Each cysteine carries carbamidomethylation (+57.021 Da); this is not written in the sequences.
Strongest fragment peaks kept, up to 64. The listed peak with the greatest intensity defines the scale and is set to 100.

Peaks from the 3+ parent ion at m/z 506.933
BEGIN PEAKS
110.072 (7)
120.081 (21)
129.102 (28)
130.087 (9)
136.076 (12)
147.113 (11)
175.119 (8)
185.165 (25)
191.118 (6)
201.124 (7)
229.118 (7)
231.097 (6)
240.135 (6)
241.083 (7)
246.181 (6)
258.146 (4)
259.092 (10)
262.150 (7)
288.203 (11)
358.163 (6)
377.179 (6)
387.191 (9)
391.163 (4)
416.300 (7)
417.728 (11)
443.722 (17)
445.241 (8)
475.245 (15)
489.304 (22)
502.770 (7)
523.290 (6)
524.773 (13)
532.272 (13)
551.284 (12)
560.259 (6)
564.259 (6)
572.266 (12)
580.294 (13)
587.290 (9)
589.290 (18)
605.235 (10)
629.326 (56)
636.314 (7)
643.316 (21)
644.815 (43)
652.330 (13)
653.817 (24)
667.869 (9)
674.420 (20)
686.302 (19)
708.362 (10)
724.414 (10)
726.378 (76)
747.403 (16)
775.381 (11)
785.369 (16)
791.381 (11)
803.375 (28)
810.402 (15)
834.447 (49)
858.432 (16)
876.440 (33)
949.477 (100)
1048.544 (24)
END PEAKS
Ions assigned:
y1 +K 147.113
y2 +V 246.181
y5 +GSV 489.304
y7 +GK 674.420
y8 +C 834.447
y8^2+ 417.728
y9 +D 949.477
y9^2+ 475.245
y10 +V 1048.544
y10^2+ 524.773
y11^2+ +E 589.290
y12^2+ +E 653.817
y1-H2O 129.102
y1-NH3 130.087
y11-H2O^2+ 580.294
y12-H2O^2+ 644.815
a2 185.165
int. VEE 358.163
Candidates:
* IVEEVDCGKGSVVK (confidence 0.99)
Mods: only the fixed ones | Formula: C64H111N17O23S | Monoisotopic mass: 1517.7759 Da | Share of listed intensity explained: 41% | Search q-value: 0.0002 | Neutral mass: 1517.777 Da | Order not shown by the fragments: I1-V2, G8-K9, G10-V12

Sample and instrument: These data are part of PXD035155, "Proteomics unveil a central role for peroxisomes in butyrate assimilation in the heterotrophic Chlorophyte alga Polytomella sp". Sample from Polytomella sp. SAG 198.80. Conditions of this sample: strain: SAG 198.80; material: cells; medium: HBP medium with butyrate (1 gC/L); time: exponential growth phase. Proteins were subjected to digestion with trypsin. Spectrometer: Q Exactive HF.